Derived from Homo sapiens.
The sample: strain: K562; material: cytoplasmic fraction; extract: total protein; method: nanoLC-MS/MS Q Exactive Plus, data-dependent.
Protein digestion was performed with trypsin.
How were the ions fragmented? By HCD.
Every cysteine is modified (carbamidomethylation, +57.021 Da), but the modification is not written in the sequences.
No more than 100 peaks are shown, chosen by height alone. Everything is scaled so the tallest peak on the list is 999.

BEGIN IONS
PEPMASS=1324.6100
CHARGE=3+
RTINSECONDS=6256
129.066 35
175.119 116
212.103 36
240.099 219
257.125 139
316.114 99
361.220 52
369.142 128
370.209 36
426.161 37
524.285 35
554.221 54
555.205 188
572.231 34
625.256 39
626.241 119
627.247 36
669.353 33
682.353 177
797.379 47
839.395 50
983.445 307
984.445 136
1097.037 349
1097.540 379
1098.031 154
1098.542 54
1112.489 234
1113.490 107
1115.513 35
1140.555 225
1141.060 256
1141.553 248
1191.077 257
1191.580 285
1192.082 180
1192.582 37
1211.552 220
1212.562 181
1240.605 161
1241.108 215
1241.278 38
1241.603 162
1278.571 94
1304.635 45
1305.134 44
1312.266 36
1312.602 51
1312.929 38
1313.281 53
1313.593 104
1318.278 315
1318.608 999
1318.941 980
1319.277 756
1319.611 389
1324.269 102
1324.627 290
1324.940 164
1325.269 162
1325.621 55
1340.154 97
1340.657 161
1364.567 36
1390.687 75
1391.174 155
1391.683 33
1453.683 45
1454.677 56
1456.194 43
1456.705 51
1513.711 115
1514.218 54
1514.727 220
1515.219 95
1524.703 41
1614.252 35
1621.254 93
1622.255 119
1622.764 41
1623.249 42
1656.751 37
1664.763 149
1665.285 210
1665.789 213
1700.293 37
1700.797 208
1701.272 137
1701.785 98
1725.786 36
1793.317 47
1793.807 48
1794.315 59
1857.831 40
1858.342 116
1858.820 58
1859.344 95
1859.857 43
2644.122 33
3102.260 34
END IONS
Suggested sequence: QQEGEASSQDMTAQVTSPSGKVEAAEIVEGEDSAYSVR selected as M+1
ID confidence: probable, 90%
Competing matches: none found
Mods: none
Chemical formula: C162H260N46O68S
Theoretical neutral mass: 3969.8022 Da
Matched intensity: 77%
Bond coverage: 24 of 37
Taxon: Homo sapiens
Order not fixed by the main ion series: G4-E5, S8-Q9, P18-A24, E26-I27, G30-E31, S33-A34, S36-V37
Peak labels: 175.119 = y1+ | 361.220 = y3+ | 524.285 = y4+ | 682.353 = y6+ | 797.379 = y7+ | 983.445 = y9+ | 1112.489 = y10+ | 1211.552 = y11+ | 1453.683 = y13+ | 1524.703 = y14+ | 1097.037 = y21++ | 1140.555 = y22++ | 1191.077 = y23++ | 1240.605 = y24++ | 1304.635 = y25++ | 1340.154 = y26++ | 1390.687 = y27++ | 1456.194 = y28++ | 1513.711 = y29++ | 1621.254 = y31++ | 1664.763 = y32++ | 1700.293 = y33++ | 1793.317 = y35++ | 1857.831 = y36++ | 257.125 = b2+ | 572.231 = b5+ | 240.099 = b2-NH3+ | 369.142 = b3-NH3+ | 426.161 = b4-NH3+ | 554.221 = b5-H2O+ | 555.205 = b5-NH3+ | 625.256 = b6-H2O+ | 626.241 = b6-NH3+ | 1115.513 = b22-NH3++ | 1318.278 = precursor-H2O+++ | 1318.608 = precursor-NH3+++ | 1324.269 = precursor+++ | 316.114 = int. EGE | 370.209 = int. PSGK | 627.247 = b6-NH3+ isotope | 984.445 = y9+ isotope | 1097.540 = y21++ isotope | 1113.490 = y10+ isotope | 1141.060 = y22++ isotope | 1141.553 = y22++ 2nd isotope | 1191.580 = y23++ isotope | 1192.082 = y23++ 2nd isotope | 1192.582 = y23++ 3rd isotope | 1212.562 = y11+ isotope | 1241.108 = y24++ isotope | 1241.603 = y24++ 2nd isotope | 1305.134 = y25++ isotope | 1318.941 = precursor-NH3+++ isotope | 1319.277 = precursor-NH3+++ 2nd isotope | 1319.611 = precursor-NH3+++ 3rd isotope | 1340.657 = y26++ isotope | 1454.677 = y13+ isotope | 1456.705 = y28++ isotope | 1514.218 = y29++ isotope | 1700.797 = y33++ isotope | 1793.807 = y35++ isotope | 1794.315 = y35++ 2nd isotope | 1858.342 = y36++ isotope